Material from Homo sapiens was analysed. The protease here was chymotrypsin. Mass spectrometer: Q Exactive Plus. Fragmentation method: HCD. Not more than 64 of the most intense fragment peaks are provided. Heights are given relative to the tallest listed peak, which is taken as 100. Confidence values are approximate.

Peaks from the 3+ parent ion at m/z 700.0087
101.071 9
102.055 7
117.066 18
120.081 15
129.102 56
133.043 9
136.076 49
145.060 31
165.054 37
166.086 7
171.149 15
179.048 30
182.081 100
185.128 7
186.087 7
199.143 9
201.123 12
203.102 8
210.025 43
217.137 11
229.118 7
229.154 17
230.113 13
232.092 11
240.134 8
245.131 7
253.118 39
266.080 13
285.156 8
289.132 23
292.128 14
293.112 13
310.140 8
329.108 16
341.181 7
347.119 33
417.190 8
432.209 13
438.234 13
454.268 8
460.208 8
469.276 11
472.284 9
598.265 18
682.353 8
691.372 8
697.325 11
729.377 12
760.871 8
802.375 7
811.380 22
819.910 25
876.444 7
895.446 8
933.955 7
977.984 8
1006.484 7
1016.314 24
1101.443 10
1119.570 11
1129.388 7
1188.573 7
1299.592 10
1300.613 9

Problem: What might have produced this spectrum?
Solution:
1. SGSDITQLEKEVNVC[Carbamidomethyl]KQY (high, 99%)

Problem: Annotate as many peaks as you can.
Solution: y1 (182.081) | imm. Y (136.076) | b4 (347.119) | b2 (145.060) | y13++ (819.910) | y6 (811.380) | a2 (117.066) | y4 (598.265) | b4-H2O (329.108) | y2-H2O (292.128) | y3 (438.234) | a5 (432.209) | y2-NH3 (293.112) | b3 (232.092) | imm. Q (101.071) | imm. C(cam) (133.043) | y2 (310.140) | internal C[Carbamidomethyl]KQ (417.190) | y12-NH3++ (760.871) | b5 (460.208) | b11 (1188.573) | imm. E (102.055)

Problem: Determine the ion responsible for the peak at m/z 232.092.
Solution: Peak at m/z 232.092, assigned b3: the first 3 residues (SGS), charge 1+.